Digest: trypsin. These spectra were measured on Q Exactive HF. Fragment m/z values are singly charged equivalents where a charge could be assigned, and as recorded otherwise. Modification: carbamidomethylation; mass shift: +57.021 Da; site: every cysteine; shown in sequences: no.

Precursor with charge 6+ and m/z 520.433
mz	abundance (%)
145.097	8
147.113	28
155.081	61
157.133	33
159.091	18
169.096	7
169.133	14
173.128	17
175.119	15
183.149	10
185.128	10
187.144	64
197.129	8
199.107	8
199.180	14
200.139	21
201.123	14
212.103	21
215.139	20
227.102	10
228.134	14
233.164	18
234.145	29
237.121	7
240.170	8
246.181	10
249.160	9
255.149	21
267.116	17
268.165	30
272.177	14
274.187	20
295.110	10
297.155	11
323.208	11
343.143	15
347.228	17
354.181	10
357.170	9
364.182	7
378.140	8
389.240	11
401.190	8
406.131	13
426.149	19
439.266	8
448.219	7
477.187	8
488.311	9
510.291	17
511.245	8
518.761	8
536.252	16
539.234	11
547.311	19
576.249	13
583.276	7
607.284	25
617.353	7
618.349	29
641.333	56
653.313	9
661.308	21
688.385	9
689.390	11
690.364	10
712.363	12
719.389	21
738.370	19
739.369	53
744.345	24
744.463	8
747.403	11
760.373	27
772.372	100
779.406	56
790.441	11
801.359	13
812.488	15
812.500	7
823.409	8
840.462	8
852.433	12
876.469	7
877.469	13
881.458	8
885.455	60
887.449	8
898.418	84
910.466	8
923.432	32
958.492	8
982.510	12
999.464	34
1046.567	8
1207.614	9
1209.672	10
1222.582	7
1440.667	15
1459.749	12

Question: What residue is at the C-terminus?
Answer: Lysine, i.e. K.

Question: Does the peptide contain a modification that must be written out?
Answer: None to report.

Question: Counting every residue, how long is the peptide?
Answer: Residues: 28.

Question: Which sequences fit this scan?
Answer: ALSDHHVYLEGTLLKPNMVTPGHACTQK (99%)

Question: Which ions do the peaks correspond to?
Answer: 147.113 = y1 | 157.133 = a2 | 185.128 = b2 | 343.143 = PNM internal | 401.190 = y7²⁺ | 518.761 = b9²⁺ | 536.252 = y4 | 607.284 = y5 | 653.313 = b12-H2O²⁺ | 661.308 = b6 | 744.345 = y6 | 760.373 = b7 | 801.359 = y7 | 898.418 = y8 | 923.432 = b8 | 999.464 = y9 | 1222.582 = b11 | 1440.667 = y13

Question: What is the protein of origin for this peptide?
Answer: Fructose-bisphosphate aldolase (Aldoa, A0A061IB69), residues 270 to 297.

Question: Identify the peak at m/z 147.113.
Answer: For m/z 147.113, the assignment is y1: the last residue (K), charge 1+.

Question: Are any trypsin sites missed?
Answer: No, none.

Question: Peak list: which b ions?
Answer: b2, b6, b7, b8, b9 and b11.